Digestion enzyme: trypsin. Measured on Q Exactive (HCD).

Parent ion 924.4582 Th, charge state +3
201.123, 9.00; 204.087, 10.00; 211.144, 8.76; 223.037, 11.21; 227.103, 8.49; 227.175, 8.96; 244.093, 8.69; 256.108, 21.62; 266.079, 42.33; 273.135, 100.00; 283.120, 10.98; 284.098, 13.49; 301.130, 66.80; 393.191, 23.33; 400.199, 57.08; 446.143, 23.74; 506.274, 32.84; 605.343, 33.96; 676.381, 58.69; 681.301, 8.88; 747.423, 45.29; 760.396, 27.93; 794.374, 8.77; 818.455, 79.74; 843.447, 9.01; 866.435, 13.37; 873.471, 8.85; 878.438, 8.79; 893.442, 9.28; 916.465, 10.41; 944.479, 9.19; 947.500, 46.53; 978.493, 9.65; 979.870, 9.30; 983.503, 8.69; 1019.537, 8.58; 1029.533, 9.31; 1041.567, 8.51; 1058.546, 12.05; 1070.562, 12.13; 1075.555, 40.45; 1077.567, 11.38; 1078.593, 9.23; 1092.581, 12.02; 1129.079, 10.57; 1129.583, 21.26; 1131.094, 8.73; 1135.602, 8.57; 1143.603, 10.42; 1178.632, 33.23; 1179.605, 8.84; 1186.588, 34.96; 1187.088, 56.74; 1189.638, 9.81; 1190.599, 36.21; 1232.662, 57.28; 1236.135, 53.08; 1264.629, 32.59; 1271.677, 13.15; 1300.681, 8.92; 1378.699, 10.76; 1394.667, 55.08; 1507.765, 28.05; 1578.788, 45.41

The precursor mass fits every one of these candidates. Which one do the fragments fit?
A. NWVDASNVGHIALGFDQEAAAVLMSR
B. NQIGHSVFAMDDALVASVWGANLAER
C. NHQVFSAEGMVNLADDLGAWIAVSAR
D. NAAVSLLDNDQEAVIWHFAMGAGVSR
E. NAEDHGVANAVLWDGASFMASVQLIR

It is A, NWVDASNVGHIALGFDQEAAAVLMSR.

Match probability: 0.99
Fragment ions:
- 244.09: int(DQ)
- 273.14: a2
- 283.12: b2-18
- 284.10: b2-17
- 301.13: b2
- 393.19: y3
- 400.20: b3
- 506.27: y4
- 605.34: y5
- 676.38: y6
- 747.42: y7
- 818.46: y8
- 947.50: y9
- 1058.55: y10-17
- 1075.56: y10
- 1129.08: y22^2+
- 1129.58: y22^2+ iso1
- 1186.59: y23^2+
- 1187.09: y23^2+ iso1
- 1190.60: y11
- 1236.14: y24^2+
- 1264.63: b12
- 1394.67: y13
- 1507.77: y14
- 1578.79: y15